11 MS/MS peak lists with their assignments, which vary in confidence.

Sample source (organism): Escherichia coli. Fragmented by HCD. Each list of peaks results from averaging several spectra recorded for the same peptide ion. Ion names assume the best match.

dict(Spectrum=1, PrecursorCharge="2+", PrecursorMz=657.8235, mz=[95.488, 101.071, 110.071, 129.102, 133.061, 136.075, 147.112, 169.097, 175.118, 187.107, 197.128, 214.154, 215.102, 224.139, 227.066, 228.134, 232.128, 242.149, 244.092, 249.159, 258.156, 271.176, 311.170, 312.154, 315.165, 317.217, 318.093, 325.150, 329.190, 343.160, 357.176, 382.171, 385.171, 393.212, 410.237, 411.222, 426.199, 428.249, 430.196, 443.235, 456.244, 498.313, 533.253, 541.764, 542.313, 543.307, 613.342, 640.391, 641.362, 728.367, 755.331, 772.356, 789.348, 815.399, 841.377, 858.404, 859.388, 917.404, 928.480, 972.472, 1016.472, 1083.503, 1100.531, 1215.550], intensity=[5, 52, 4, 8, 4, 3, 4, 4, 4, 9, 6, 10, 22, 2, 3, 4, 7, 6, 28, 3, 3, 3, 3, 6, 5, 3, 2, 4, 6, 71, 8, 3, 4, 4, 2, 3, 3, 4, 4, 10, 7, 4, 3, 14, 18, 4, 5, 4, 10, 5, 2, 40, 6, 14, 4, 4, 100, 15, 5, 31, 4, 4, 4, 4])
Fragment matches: y1 at 175.118; y7 at 789.348; y9 at 917.404; y10 at 1016.472; b3 at 228.134; a2 at 129.102
What it could be: {"VGAAVGAGAGNE[Carbamidomethyl]ER": 0.45, "VGAAVGAGAGNEE[Carbamidomethyl]R": 0.45}
The peaks do not settle the modification site.
Source protein: Inosine-5'-monophosphate dehydrogenase (guaB, P0ADG7); Organism: Escherichia coli

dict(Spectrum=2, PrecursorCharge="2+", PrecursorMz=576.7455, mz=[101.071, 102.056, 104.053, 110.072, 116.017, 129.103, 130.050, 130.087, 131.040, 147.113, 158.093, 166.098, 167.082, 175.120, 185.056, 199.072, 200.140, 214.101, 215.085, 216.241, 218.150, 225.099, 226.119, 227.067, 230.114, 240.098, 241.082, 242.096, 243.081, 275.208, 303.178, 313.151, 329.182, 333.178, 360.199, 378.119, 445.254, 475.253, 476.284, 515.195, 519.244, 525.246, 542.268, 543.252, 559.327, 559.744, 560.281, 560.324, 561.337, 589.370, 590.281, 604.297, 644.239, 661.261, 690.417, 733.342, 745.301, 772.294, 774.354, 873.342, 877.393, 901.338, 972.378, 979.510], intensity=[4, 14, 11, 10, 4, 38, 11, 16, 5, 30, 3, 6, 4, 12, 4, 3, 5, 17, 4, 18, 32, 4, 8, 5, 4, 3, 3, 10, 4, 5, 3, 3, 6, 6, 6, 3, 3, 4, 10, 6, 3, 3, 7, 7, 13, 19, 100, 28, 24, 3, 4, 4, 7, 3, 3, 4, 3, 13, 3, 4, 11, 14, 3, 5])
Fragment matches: y1 at 147.113; y2 at 218.150; y4 at 475.253; y5 at 604.297; y6 at 733.342; y8 at 877.393; y1-H2O at 129.103; y1-NH3 at 130.087; y2-H2O at 200.140; y3-H2O at 329.182; a1 at 101.071; imm. E at 102.056; imm. M at 104.053
What it could be: {"QM[Oxidation]GSEEQEAK": 0.99}
Elemental formula: C44H73N13O21S; Source protein: Hydroxycarboxylate dehydrogenase B (hcxB, P30178); Organism: Escherichia coli

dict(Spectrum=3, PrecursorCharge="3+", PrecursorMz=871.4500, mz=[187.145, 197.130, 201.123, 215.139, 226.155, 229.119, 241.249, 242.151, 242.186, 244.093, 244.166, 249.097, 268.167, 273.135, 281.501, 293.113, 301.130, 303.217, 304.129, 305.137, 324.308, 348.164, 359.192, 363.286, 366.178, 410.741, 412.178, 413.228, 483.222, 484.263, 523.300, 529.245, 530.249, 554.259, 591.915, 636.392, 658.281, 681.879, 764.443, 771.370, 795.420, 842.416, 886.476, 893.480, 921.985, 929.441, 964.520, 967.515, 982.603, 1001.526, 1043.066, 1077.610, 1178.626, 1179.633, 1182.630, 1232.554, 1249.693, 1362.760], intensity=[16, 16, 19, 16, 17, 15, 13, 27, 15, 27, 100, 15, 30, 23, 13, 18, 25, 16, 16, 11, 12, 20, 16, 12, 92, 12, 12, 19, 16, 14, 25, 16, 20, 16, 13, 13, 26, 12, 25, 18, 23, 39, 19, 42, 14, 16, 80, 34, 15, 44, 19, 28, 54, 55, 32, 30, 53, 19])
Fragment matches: y2 at 303.217; y4 at 523.300; y5 at 636.392; y6 at 764.443; y7 at 893.480; y8 at 964.520; y9 at 1077.610; y10 at 1178.626; y11 at 1249.693; y12 at 1362.760; y12(2+) at 681.879; y21(3+) at 795.420; b2 at 229.119; b3 at 366.178; b4 at 529.245; b5 at 658.281; b6 at 771.370; b7 at 842.416; b8 at 929.441; b3-H2O at 348.164; b11-H2O at 1232.554; a2 at 201.123; internal TL-CO at 187.145; internal TL-H2O at 197.130; internal TL at 215.139; internal QL at 242.151; internal HY-CO at 273.135; internal YE at 293.113; internal HY at 301.130; y10+i at 1179.633
What it could be: {"VEHYEIASYGTLATLAEQLGYRK": 0.99}
Elemental formula: C118H182N30O37; Source protein: Protein YciF (yciF, P21362); Organism: Escherichia coli

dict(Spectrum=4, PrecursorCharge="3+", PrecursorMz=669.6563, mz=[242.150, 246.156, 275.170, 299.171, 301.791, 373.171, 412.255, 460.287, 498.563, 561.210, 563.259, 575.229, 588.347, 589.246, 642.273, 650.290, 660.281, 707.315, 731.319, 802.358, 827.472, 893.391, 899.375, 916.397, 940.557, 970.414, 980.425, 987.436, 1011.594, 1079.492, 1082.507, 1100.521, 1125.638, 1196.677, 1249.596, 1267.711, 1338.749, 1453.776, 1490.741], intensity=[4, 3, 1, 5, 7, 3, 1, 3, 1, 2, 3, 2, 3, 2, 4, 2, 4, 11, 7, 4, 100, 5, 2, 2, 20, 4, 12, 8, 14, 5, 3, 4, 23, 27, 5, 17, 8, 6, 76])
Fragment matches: y2 at 246.156; y4 at 460.287; y5 at 588.347; y8 at 827.472; y9 at 940.557; y10 at 1011.594; y11 at 1125.638; y12 at 1196.677; y13 at 1267.711; y14 at 1338.749; y15 at 1453.776; b4 at 373.171; b7-H3PO4 at 642.273; b12-H3PO4 at 1082.507; internal NAI at 299.171
What it could be: {"GVDTT[Phospho]DAAANAIPAAQTLAR": 0.75, "GVDT[Phospho]TDAAANAIPAAQTLAR": 0.15, "GVDTTDAAANAIPAAQT[Phospho]LAR": 0.05}
The peaks do not settle the modification site.
Source protein: Hydroxyethylthiazole kinase (thiM, P76423); Organism: Escherichia coli

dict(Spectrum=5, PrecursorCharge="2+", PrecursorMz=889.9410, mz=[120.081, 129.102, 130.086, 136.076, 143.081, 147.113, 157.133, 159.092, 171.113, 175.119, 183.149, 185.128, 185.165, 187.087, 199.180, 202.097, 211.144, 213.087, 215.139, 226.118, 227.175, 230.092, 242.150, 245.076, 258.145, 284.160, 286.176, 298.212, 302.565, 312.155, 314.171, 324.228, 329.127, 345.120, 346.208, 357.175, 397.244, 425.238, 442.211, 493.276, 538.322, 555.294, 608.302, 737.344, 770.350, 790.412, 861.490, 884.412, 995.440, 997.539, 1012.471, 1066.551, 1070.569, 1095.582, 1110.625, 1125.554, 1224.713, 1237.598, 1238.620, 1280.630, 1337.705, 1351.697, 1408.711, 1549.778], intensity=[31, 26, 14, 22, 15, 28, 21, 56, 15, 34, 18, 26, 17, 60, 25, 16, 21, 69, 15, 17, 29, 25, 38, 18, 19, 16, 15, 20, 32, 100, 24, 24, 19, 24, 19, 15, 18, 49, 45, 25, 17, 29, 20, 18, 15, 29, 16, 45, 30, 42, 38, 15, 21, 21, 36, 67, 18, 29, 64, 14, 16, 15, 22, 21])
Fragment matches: y1 at 147.113; y3 at 346.208; y4 at 493.276; y5 at 608.302; y6 at 737.344; y7 at 884.412; y8 at 1012.471; y9 at 1125.554; y11 at 1337.705; y13 at 1549.778; b1 at 230.092; y1-H2O at 129.102; y1-NH3 at 130.086; y2-NH3 at 258.145; y8-NH3 at 995.440; a1 at 202.097; internal PDV at 312.155; internal PDVL at 425.238; internal PDVLL at 538.322; imm. F at 120.081; imm. W at 159.092
What it could be: {"[Carbamyl]-WPDVLLQFEDFAQK": 0.99}
Elemental formula: C84H119N19O24; Source protein: NAD-dependent malic enzyme (maeA, P26616); Organism: Escherichia coli

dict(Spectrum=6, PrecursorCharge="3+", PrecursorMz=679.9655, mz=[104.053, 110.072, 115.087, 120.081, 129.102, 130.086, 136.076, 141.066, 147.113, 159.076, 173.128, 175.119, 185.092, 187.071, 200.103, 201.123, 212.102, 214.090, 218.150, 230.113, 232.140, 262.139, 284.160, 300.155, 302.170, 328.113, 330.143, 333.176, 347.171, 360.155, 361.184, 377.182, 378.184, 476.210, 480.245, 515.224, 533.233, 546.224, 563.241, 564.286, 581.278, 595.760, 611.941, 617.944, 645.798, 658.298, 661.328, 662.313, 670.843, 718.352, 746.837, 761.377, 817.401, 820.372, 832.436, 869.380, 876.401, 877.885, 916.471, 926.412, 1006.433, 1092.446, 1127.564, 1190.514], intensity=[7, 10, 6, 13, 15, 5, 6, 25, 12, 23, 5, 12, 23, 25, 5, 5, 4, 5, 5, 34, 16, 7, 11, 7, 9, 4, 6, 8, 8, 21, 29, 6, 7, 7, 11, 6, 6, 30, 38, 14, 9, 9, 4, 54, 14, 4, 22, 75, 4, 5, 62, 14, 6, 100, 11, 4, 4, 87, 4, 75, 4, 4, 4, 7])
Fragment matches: y1 at 175.119; y2 at 232.140; y3 at 361.184; y4 at 476.210; y5 at 563.241; y6 at 662.313; y7 at 761.377; y8 at 876.401; y10(2+) at 581.278; y11(2+) at 645.798; y13(2+) at 746.837; y14(2+) at 820.372; y15(2+) at 877.885; y16(2+) at 926.412; y16(3+) at 617.944; b2 at 187.071; b5 at 546.224; y15-NH3(2+) at 869.380; a2 at 159.076; internal DPD at 328.113; internal PDF at 360.155; imm. M at 104.053; imm. F at 120.081
What it could be: {"ADPDFMAEREN[Deamidated]VVSDEGR": 0.99}
Elemental formula: C83H128N24O34S

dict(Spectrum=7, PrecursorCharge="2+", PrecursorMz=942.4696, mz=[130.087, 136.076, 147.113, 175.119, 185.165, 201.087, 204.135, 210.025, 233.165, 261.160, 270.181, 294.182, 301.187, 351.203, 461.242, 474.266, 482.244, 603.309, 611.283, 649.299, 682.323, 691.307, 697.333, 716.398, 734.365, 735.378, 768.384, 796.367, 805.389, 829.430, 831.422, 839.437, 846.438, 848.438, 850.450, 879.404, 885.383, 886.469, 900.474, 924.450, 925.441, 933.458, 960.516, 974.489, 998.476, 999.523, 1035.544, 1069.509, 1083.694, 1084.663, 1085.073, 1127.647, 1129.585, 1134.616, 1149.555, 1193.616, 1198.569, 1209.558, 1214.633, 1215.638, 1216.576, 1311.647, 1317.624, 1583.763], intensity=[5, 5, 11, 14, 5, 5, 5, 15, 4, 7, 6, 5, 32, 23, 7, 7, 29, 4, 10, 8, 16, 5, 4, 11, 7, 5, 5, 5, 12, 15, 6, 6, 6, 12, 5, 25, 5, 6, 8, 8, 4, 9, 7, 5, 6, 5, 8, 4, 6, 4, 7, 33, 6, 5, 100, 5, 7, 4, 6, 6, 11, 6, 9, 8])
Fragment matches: y1 at 147.113; y2 at 204.135; y3 at 301.187; y9 at 886.469; y10 at 999.523; y11 at 1193.616; y15(2+) at 848.438; b6 at 691.307; b7 at 885.383; b8 at 998.476; b9 at 1069.509; b10 at 1198.569; b11 at 1311.647; b14 at 1583.763; y1-NH3 at 130.087; y13-H2O(2+) at 734.365; y15-H2O(2+) at 839.437; prec-H2O(2+) at 933.458; internal PLYEH[Carbamidomethyl] at 697.333; imm. Y at 136.076
What it could be: {"GMPLYEH[Carbamidomethyl]IAELNGTPGK": 0.98}
Elemental formula: C83H130N22O26S; Source protein: Enolase (eno, P0A6P9); Organism: Escherichia coli

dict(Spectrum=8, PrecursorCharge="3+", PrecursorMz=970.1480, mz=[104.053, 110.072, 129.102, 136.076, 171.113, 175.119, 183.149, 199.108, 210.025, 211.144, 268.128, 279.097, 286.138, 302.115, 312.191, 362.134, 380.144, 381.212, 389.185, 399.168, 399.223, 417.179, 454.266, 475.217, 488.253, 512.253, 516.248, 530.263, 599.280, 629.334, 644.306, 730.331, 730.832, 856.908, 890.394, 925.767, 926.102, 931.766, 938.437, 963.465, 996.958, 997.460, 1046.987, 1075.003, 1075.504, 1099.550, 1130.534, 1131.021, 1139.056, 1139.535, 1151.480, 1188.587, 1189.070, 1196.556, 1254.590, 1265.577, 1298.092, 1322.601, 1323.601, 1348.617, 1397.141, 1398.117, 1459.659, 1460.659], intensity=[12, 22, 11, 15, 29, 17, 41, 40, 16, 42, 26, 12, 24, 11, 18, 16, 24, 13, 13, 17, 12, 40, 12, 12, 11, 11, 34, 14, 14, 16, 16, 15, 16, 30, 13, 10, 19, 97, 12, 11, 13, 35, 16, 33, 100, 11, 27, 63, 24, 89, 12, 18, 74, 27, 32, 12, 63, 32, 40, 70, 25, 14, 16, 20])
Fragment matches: y11 at 1099.550; y17(2+) at 856.908; y18(2+) at 938.437; b2 at 279.097; b3 at 380.144; b20(2+) at 1196.556; y1-H2O at 129.102; b3-H2O at 362.134; b4-H2O at 475.217; b23-NH3(2+) at 1323.601; imm. M at 104.053; imm. H at 110.072; imm. Y at 136.076
What it could be: {"YDTIIC[Myristoyl]NYPNGDMVGHTGVMEAAVK": 0.90}
Elemental formula: C130H206N30O39S3; Source protein: 2,3-bisphosphoglycerate-independent phosphoglycerate mutase (gpmI, P37689); Organism: Escherichia coli

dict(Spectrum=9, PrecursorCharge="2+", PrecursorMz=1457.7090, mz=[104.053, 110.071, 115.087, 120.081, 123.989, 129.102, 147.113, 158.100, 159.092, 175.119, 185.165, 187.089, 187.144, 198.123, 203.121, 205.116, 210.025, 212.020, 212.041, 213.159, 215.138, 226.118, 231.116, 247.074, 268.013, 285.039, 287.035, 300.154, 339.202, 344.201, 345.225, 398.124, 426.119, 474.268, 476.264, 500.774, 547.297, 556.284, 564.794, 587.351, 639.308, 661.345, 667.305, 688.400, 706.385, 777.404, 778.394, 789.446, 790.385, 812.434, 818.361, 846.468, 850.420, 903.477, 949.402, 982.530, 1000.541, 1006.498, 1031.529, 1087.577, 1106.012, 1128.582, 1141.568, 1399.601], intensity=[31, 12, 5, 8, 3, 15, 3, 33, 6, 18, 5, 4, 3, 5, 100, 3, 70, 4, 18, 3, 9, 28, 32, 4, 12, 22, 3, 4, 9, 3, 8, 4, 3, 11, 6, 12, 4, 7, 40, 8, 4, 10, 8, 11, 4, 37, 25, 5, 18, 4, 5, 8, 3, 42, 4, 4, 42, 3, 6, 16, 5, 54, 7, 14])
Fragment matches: y1 at 175.119; y3 at 345.225; y4 at 474.268; y5 at 587.351; y6 at 688.400; y7 at 789.446; y8 at 846.468; y10 at 1000.541; y11 at 1087.577; b2 at 231.116; b3 at 344.201; y10-H2O at 982.530; b5-H2O at 556.284; a2 at 203.121; internal PGA at 226.118; internal EAV at 300.154; internal PGAL at 339.202; imm. M at 104.053; imm. H at 110.071
What it could be: {"MVLETGEHPGALKDM[Oxidation]VCSPGGTTIEAVR": 0.90}
Elemental formula: C122H204N34O42S3; Source protein: Pyrroline-5-carboxylate reductase (proC, P0A9L8); Organism: Escherichia coli

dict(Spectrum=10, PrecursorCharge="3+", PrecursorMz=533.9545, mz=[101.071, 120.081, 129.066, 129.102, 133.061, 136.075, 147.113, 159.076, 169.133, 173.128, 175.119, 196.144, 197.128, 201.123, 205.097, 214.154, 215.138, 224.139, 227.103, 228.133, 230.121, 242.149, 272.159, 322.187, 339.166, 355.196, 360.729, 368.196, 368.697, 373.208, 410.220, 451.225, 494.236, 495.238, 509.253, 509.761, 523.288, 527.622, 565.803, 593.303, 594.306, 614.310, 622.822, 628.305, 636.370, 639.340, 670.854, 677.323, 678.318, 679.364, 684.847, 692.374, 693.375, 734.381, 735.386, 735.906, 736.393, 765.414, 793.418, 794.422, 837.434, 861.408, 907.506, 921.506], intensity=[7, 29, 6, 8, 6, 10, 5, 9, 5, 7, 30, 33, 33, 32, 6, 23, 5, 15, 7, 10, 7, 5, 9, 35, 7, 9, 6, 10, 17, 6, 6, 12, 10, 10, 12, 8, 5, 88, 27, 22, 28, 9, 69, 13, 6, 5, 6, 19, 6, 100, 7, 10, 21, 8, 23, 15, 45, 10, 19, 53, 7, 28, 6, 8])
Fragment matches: y1 at 175.119; y3 at 451.225; y5 at 677.323; y5(2+) at 339.166; y7 at 861.408; y9(2+) at 565.803; y10(2+) at 622.822; y11(2+) at 679.364; y12(2+) at 735.906; y10-NH3(2+) at 614.310; y11-NH3(2+) at 670.854; a2 at 215.138; imm. F at 120.081; y5+i at 678.318
What it could be: {"Q[Deamidated]LLNLRPSPEFER": 0.98}
Elemental formula: C71H114N20O22; Source protein: Ethanolamine ammonia-lyase large subunit (eutB, P0AEJ6); Organism: Escherichia coli

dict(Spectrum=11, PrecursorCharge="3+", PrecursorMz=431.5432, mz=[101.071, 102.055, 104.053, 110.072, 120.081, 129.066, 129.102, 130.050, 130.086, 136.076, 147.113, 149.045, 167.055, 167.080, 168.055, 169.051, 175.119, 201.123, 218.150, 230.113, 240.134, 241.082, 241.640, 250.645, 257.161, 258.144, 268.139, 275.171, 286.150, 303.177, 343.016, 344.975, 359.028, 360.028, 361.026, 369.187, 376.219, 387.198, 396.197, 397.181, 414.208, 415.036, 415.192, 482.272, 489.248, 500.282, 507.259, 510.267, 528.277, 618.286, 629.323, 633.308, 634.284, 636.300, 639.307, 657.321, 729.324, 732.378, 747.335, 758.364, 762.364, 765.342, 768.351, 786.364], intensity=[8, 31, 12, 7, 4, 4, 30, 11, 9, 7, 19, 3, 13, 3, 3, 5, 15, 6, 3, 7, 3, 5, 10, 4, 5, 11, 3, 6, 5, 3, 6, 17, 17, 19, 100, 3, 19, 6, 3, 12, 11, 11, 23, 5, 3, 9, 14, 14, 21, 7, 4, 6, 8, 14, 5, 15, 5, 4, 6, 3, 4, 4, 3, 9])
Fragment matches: y1 at 147.113; y2 at 275.171; y3 at 376.219; y4 at 507.259; y5 at 636.300; y6 at 765.342; b2 at 286.150; b3 at 415.192; b4 at 528.277; b5 at 657.321; b6 at 786.364; y1-H2O at 129.102; y1-NH3 at 130.086; y2-H2O at 257.161; y2-NH3 at 258.144; y4-H2O at 489.248; y5-H2O at 618.286; y6-H2O at 747.335; b2-H2O at 268.139; b3-H2O at 397.181; b4-H2O at 510.267; b5-H2O at 639.307; b6-H2O at 768.351; a1 at 102.055; a3 at 387.198; a4 at 500.282; a5 at 629.323; a6 at 758.364; internal TQ at 230.113; imm. Q at 101.071; imm. M at 104.053
What it could be: {"EREIEEMTQK": 0.99}
Elemental formula: C52H89N15O21S